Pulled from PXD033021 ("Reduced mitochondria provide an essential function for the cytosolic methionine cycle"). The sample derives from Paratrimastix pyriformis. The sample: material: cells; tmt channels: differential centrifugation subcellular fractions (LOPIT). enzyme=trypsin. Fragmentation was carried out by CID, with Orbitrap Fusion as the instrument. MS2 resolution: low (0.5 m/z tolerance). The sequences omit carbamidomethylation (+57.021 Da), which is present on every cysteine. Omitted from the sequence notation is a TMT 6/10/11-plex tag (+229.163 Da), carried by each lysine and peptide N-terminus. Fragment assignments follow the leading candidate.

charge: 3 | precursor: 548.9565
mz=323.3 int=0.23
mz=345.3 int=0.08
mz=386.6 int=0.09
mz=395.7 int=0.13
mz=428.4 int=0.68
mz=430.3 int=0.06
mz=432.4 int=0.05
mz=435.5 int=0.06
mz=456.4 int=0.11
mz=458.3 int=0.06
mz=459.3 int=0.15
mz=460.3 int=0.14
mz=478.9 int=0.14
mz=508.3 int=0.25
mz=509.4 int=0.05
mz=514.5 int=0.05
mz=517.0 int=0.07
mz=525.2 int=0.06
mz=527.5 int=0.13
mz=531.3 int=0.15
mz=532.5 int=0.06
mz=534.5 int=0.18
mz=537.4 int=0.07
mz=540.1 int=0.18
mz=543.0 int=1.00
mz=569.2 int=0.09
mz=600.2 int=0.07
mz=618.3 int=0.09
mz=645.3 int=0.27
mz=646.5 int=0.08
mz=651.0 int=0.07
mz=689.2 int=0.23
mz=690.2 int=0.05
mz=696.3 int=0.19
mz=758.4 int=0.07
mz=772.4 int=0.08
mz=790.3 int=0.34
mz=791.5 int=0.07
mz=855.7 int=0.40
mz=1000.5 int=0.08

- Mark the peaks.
  y4 at 508.3; y5 +H at 645.3; y5²⁺ at 323.3; y6 +L at 758.4; y7 +P at 855.7; y7²⁺ at 428.4; y8²⁺ +T at 478.9; y9²⁺ +A at 514.5; b3 +DGE at 531.3; b4 +S at 618.3; b5 +A at 689.2; b6 +T at 790.3; b6²⁺ at 395.7; b8 +PL at 1000.5; b9²⁺ +H at 569.2; b4-H2O at 600.2; b6-H2O at 772.4; b6-H2O²⁺ at 386.6; precursor-H2O³⁺ at 543.0; y4 iso1 at 509.4; y5 iso1 at 646.5; b5 iso1 at 690.2; b6 iso1 at 791.5

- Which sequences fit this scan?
  DGESATPLHYAVR (99%)